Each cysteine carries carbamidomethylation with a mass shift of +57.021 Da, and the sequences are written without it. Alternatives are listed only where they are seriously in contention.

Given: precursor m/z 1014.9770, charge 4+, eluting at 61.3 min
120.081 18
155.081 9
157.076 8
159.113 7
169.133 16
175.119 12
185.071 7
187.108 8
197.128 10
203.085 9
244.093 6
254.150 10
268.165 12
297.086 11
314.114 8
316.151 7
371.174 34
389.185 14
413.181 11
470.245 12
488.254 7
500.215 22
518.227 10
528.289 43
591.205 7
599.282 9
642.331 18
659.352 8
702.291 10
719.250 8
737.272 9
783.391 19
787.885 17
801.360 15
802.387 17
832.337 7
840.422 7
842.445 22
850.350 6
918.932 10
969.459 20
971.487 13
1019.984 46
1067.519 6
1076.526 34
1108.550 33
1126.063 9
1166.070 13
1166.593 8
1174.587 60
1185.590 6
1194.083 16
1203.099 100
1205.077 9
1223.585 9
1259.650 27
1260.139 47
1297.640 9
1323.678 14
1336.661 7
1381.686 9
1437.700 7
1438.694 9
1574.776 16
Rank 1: (ac)-CVSVEWGSFSDDGALGPVLTTFDHTLDHESLNPGAQR, 90%
Modified residues: acetylation on the N-terminus
Chemical formula: C176H262N48O61S
Calculated monoisotopic mass: 4055.8596 Da
Intensity explained: 68%
From protein: Hexokinase-3 (HK3, P52790)
Organism: Homo sapiens
Residues the ladder does not order: C1-S10, G13-A14, F22-D23, S30-L31, P33-Q36
Peak labels: [(175.119, "y1+"), (528.289, "y5+"), (642.331, "y6+"), (842.445, "y8+"), (971.487, "y9+"), (1108.550, "y10+"), (1223.585, "y11+"), (1336.661, "y12+"), (1437.700, "y13+"), (1574.776, "y14+"), (787.885, "y14++"), (918.932, "y16++"), (969.459, "y17++"), (1019.984, "y18++"), (1076.526, "y19++"), (1126.063, "y20++"), (1174.587, "y21++"), (783.391, "y21+++"), (1203.099, "y22++"), (802.387, "y22+++"), (1259.650, "y23++"), (1323.678, "y25++"), (1438.694, "y27++"), (1067.519, "y19-H2O++"), (1166.070, "y21-NH3++"), (1194.083, "y22-H2O++"), (155.081, "GP internal"), (159.113, "VS-CO internal"), (169.133, "PV-CO internal"), (187.108, "VS internal"), (197.128, "PV internal"), (244.093, "DGA internal"), (254.150, "GPV internal"), (268.165, "LGP internal"), (316.151, "SVE internal"), (120.081, "immonium F")]

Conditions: Material from Homo sapiens was analysed. MS/MS fragmentation: HCD.